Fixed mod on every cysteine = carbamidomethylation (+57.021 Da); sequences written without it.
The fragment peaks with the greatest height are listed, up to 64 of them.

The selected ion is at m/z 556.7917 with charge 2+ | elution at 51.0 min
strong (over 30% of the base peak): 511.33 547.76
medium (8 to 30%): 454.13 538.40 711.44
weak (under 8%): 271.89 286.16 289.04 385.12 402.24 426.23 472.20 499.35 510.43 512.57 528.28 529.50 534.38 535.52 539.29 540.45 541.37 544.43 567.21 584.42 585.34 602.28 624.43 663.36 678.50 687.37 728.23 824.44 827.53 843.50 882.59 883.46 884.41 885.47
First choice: QCLSLPQTR[Label:13C(6)15N(4)]
Estimated probability: 0.99
Modified residues: a heavy SILAC label on R9; Formula: C39[13C]6H79N11[15N]4O15S; Explained intensity: 67%; Backbone bonds with an ion: 4 of 8; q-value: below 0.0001; Observed mass: 1111.569 Da
Fragment matches: 385.12 b3-NH3, 472.20 b4-NH3, 511.33 y4, 547.76 parent-H2O++, 624.43 y5, 711.44 y6, 824.44 y7

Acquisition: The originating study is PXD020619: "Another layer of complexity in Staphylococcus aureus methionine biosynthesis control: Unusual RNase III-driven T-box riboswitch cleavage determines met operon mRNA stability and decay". The sample material stems from Staphylococcus aureus subsp. aureus str. Newman. The digesting enzyme was trypsin. MS/MS fragmentation: CID. Fragments were measured at unit resolution, so match them within 0.5 m/z.